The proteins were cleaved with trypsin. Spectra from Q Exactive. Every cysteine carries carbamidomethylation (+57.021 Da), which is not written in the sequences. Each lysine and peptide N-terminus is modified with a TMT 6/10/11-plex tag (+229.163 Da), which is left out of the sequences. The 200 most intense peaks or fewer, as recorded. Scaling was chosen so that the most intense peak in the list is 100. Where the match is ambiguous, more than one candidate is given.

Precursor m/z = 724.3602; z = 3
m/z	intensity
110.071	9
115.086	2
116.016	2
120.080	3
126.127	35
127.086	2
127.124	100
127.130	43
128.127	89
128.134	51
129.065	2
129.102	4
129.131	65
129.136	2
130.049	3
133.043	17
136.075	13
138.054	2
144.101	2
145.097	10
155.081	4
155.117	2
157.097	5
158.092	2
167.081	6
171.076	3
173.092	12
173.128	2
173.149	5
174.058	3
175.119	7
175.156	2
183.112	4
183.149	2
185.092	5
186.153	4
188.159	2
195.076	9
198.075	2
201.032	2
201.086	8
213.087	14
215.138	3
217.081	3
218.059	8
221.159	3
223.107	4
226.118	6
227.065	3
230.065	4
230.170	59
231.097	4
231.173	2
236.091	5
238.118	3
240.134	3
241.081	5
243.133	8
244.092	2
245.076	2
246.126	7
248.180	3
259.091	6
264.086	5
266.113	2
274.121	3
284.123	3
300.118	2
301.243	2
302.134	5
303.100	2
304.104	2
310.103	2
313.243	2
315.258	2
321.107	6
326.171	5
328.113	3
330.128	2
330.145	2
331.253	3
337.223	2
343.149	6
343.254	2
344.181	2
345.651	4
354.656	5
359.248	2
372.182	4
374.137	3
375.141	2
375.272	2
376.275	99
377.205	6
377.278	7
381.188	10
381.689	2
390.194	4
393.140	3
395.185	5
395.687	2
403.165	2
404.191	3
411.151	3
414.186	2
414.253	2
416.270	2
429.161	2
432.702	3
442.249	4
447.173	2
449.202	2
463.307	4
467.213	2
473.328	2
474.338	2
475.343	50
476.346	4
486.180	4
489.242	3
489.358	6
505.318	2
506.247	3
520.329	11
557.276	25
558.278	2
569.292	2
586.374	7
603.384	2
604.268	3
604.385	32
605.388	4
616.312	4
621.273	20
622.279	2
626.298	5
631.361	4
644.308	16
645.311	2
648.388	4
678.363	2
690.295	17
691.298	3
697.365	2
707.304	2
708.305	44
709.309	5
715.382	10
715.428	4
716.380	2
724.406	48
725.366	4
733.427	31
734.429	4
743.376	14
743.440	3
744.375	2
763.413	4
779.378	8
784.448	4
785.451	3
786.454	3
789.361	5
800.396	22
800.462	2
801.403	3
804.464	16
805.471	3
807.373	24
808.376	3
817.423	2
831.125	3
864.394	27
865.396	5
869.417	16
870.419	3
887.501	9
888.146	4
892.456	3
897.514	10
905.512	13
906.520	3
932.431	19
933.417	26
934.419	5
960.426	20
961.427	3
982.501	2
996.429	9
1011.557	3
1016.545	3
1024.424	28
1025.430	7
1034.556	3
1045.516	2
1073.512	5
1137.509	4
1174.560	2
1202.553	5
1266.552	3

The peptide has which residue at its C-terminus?
Residue: lysine (K).

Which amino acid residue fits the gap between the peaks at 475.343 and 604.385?
The interval measures 129.042 and matches glutamate (E), residue mass 129.043.

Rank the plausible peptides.
M(+15.99)EDSVGCLETAEEVK
Confidence: 99%

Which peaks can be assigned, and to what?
{"126.127": "reporter", "127.124": "reporter", "127.130": "reporter", "128.127": "reporter", "128.134": "reporter", "129.102": "int VG-28", "129.131": "reporter", "129.136": "reporter", "133.043": "imm(C(cam))", "145.097": "int TA-28", "155.081": "int TA-18", "157.097": "int VG", "173.092": "int TA", "201.086": "int AE", "213.087": "int ET-18", "215.138": "int LE-28", "217.081": "int ED-28", "218.059": "int GC", "227.065": "int ED-18", "230.170": "whole tag", "231.097": "int ET", "231.173": "whole tag M+1", "241.081": "int EE-18", "243.133": "int LE", "245.076": "int ED", "246.126": "int CL-28", "259.091": "int EE", "274.121": "int CL", "284.123": "int DSV-18", "302.134": "int DSV", "326.171": "int LET-18", "330.128": "int AEE", "344.181": "int LET", "359.248": "y1-17", "376.275": "y1", "377.205": "b1", "377.278": "y1 M+1", "403.165": "int CLE", "442.249": "b2-64", "475.343": "y2", "476.346": "y2 M+1", "506.247": "b2", "557.276": "b3-64", "558.278": "b3-64 M+1", "586.374": "y3-18", "604.385": "y3", "605.388": "y3 M+1", "621.273": "b3", "622.279": "b3 M+1", "644.308": "b4-64", "645.311": "b4-64 M+1", "690.295": "b4-18", "691.298": "b4-18 M+1", "708.305": "b4", "709.309": "b4 M+1", "733.427": "y4", "734.429": "y4 M+1", "743.376": "b5-64", "744.375": "b5-64 M+1", "779.378": "a5", "789.361": "b5-18", "800.396": "b6-64", "801.403": "b6-64 M+1", "804.464": "y5", "805.471": "y5 M+1", "807.373": "b5", "808.376": "b5 M+1", "864.394": "b6", "865.396": "b6 M+1", "887.501": "y6-18", "905.512": "y6", "906.520": "y6 M+1", "960.426": "b7-64", "961.427": "b7-64 M+1", "996.429": "a7", "1016.545": "y7-18", "1024.424": "b7", "1025.430": "b7 M+1", "1034.556": "y7", "1073.512": "b8-64", "1137.509": "b8", "1202.553": "b9-64", "1266.552": "b9"}